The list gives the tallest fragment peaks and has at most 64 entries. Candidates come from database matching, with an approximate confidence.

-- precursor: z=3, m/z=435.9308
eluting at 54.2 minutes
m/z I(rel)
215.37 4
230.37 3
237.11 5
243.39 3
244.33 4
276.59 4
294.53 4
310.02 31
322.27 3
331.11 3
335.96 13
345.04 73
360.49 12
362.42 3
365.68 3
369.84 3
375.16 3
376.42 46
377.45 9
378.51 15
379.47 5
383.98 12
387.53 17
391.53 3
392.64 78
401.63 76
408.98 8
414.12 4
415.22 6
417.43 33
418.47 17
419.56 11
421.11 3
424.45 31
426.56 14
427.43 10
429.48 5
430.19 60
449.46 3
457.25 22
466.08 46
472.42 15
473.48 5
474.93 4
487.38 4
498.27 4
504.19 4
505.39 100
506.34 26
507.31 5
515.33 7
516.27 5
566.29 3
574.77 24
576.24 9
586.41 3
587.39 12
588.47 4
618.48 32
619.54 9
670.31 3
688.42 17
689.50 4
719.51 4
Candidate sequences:
1) NK[+229.1629]DTLEK[+229.1629] - 90%
PTMs: a TMT 6/10/11-plex tag on K2 and a TMT 6/10/11-plex tag on K7; Chemical formula: C51[13C]8H102N12[15N]2O18; Intensity explained: 60%; Taxon: Mus musculus; Measured neutral mass: 1304.771 Da; Residues whose order the peaks leave open: N1-K2
Marked peaks: 505.39 y2+; 401.63 b5++; 345.04 b4++; 430.19 prec-H2O+++; 376.42 y1+; 466.08 b6++; 618.48 y3+; 310.02 y3++; 506.34 y2+ M+1; 688.42 b4+; 472.42 b2+; 335.96 b4-H2O++; 360.49 y4++; 587.39 b3+; 377.45 y1+ M+1; 619.54 y3+ M+1; 408.98 y5-H2O++; 473.48 b2+ M+1; 719.51 y4+; 487.38 y2-H2O+; 588.47 b3+ M+1; 689.50 b4+ M+1

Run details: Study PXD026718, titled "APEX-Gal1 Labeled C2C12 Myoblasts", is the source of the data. This sample is of Mus musculus origin. Digest: trypsin. Fragmentation: CID; instrument: Orbitrap Fusion. Low-resolution MS/MS; allow 0.5 m/z on fragment masses.